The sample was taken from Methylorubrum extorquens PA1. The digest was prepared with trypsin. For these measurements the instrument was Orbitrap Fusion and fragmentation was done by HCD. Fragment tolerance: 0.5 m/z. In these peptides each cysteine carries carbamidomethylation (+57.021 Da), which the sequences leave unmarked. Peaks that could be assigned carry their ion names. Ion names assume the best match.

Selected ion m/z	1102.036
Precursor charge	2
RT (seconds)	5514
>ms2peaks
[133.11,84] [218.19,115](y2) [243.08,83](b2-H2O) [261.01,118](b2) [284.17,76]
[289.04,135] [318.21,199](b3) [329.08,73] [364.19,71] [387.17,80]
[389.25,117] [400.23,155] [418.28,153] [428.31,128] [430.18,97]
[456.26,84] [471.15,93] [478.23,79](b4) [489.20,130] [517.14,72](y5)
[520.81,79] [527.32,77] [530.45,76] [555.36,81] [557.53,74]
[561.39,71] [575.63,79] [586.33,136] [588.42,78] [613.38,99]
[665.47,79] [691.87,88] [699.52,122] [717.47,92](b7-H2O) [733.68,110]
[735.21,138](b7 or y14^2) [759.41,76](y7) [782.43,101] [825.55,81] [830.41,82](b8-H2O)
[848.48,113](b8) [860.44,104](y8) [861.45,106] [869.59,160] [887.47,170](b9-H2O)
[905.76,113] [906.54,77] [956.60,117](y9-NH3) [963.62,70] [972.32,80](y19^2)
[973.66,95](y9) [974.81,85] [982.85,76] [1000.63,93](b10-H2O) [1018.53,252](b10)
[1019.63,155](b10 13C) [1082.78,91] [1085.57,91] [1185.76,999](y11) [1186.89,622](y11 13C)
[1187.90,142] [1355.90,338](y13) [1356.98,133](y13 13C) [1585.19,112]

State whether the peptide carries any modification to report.
Negative.

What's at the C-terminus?
Lysine, i.e. K.

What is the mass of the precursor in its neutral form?
2202.057 Da = 2 × (m/z − 1.00728).

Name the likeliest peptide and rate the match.
  MEGCAADLGIPDLTLEEAVAK (99%)

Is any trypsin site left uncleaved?
The peptide contains none.

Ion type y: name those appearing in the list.
y2, y5, y7, y8, y9, y11, y13 and y19.

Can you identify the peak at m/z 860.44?
That peak, m/z 860.44, is y8: the last 8 residues (TLEEAVAK), charge 1+.